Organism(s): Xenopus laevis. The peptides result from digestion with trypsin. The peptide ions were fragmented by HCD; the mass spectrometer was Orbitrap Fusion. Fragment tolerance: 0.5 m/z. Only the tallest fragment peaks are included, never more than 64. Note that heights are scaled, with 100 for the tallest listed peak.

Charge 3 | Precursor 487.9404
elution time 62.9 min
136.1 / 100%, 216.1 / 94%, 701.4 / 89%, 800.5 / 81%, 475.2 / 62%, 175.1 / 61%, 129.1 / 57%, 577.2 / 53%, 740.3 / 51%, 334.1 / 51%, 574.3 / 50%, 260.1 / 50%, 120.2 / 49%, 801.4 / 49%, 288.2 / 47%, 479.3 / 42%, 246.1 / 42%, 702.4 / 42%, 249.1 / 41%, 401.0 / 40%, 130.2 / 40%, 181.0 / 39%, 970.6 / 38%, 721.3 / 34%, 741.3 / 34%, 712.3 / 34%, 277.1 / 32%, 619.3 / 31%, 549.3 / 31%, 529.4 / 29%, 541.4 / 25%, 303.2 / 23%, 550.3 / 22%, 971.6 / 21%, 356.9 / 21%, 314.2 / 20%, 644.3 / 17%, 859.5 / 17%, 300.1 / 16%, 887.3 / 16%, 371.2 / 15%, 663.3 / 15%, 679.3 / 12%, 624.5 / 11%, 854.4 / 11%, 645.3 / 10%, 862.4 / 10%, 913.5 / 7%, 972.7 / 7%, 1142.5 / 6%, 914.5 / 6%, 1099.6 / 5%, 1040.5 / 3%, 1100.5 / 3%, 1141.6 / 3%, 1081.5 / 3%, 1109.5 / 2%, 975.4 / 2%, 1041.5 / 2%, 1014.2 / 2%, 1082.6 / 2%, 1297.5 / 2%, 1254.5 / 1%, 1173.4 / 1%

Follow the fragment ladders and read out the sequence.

Precursor m/z = 487.9404, charge = 3+, neutral mass = 1460.799 Da.

y series, C-terminal residue first, counted from water plus a proton (19.018):
y1 175.1: +156.1 = R
y2 303.2: +128.1 = K/Q
y4 529.4: +226.2 = possibly E + P, or L/I + L/I
y5 644.3: +114.9 = D
y6 701.4: +57.1 = G
y7 800.5: +99.1 = V
y8 913.5: +113.0 = L/I
y9 970.6: +57.1 = G
y10 1099.6: +129.0 = E
From the last y ion up to MH+: 362.2 = a gap, not read here

b ions, from the N-terminus, starting at a proton (1.007):
b2 216.1: +215.1 = possibly K/Q + S, or N + T
b? 549.3: +333.2 = possibly F + W, or M(+15.99) + W

Joining the ladders at b 216.1 and y 1099.6: 147.1 = F

These steps get as far as {215.1}FEGLVGD{226.2}(K/Q)R, leaving the gaps open. I and L are not distinguished.

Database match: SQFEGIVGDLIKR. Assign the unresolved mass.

SQ weighs 215.091, for the gap of 215.1.
LI weighs 226.168, for the gap of 226.2.
The peptide's calculated mass is 1460.799 Da.

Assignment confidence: firm
Ions assigned:
120.2 imm F
175.1 y1
216.1 b2
303.2 y2
401.0 y7^2
529.4 y4
541.4 y10-H2O^2
549.3 b5
644.3 y5
679.3 y12-NH3^2 or y12-H2O^2
701.4 y6
702.4 y6 M+1
800.5 y7
801.4 y7 M+1
913.5 y8
970.6 y9
971.6 y9 M+1
1081.5 y10-H2O
1082.6 y10-H2O M+1
1099.6 y10
1100.5 y10 M+1
1141.6 b11-H2O
1142.5 b11-NH3